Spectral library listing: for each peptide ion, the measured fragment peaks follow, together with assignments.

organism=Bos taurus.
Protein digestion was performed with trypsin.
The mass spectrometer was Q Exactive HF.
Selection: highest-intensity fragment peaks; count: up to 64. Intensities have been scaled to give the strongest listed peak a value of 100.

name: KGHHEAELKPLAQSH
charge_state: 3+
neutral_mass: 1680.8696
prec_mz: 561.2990
mz: [129.103, 129.542, 149.344, 156.077, 168.326, 183.150, 193.689, 195.151, 197.105, 211.146, 242.188, 243.110, 267.109, 282.184, 305.175, 323.184, 326.676, 327.266, 371.167, 378.182, 395.691, 407.208, 410.244, 429.224, 442.206, 451.730, 497.273, 543.288, 555.293, 589.289, 652.343, 680.361, 746.107, 771.348, 789.366, 874.452, 902.445, 1489.868]
rel_int: [100, 2, 1, 29, 2, 8, 2, 2, 1, 9, 7, 13, 2, 3, 2, 3, 16, 2, 3, 2, 2, 2, 7, 2, 6, 3, 2, 2, 6, 3, 35, 3, 2, 2, 12, 3, 20, 2]
annotation: [null, null, null, "y1", null, "internal-PL-CO", null, null, null, "internal-PL", "internal-LK", "y2", "internal-HE", "internal-PLA", "b3-H2O", "b3", "y6++", null, "y3", null, null, null, "internal-PLAQ", null, "y4", "b8++", "internal-PLAQS", null, "y5", "b5", "y6", "y12++", null, "b7-H2O", "b7", "a8", "b8", null]
Match confidence: 99%